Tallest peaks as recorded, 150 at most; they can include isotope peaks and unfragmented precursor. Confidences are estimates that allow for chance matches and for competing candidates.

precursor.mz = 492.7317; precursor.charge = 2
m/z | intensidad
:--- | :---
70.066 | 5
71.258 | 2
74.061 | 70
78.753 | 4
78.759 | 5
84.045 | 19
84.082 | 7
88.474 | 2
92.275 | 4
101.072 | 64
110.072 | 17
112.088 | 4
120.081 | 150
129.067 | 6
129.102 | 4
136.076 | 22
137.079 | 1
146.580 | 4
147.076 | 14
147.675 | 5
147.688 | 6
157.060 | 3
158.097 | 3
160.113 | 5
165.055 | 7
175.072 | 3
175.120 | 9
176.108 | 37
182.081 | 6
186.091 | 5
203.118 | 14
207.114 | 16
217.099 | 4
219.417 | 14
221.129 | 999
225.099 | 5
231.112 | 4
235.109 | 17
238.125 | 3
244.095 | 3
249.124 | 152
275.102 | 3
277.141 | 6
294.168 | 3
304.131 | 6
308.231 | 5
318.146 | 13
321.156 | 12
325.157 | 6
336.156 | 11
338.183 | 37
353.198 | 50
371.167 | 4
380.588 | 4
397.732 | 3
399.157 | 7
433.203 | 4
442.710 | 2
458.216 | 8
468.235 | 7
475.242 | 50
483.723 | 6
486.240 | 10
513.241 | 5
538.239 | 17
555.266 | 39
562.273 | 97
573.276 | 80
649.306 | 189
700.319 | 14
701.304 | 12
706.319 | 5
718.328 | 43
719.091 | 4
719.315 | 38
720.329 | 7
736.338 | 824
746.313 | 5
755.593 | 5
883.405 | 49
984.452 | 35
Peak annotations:
74.061	a1
110.072	immonium H
112.088	immonium R-NH3
120.081	immonium F
136.076	immonium Y
137.079	immonium Y+i
147.076	int SS-CO
157.060	int SS-H2O
175.072	int SS
182.081	y1
207.114	int FS-CO
217.099	int FS-H2O
221.129	a2
225.099	int SH
231.112	b2-H2O
235.109	int FS
249.124	b2
294.168	int HR
318.146	b3-H2O
321.156	y2-NH3
325.157	y5^2
336.156	b3
338.183	y2
433.203	y7-H2O^2
458.216	y3-NH3
468.235	int SSHR
475.242	y3
483.723	prec-H2O^2
562.273	y4
649.306	y5
718.328	y6-H2O
719.315	y6-NH3
736.338	y6
883.405	y7
984.452	prec
Possible peptides:
1) TFSSSHRY 0.99
Formula: C43H61N13O14
Explained intensity: 85%
Protein: Protein transport protein Sec31A (SEC31A, O94979)
Location: 62-69
Residues whose order the peaks leave open: none

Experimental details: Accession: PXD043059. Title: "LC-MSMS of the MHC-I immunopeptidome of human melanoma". The specimen is from Homo sapiens. The study maps the MHC class I immunopeptidome of human melanoma to identify tumor antigens for immunotherapy. HLA class I-bound peptides were immunopurified and sequenced by LC-MS/MS, and the peptides were identified against sample-specific databases built from RNA-sequencing. The deposited runs come from several melanoma samples (cell lines or tumor tissues), each injected once or twice, with no treatment groups. Sample details: extract: MHC class I immunoprecipitated peptides. No protease step here; the peptides were measured undigested. MS used: orbitrap.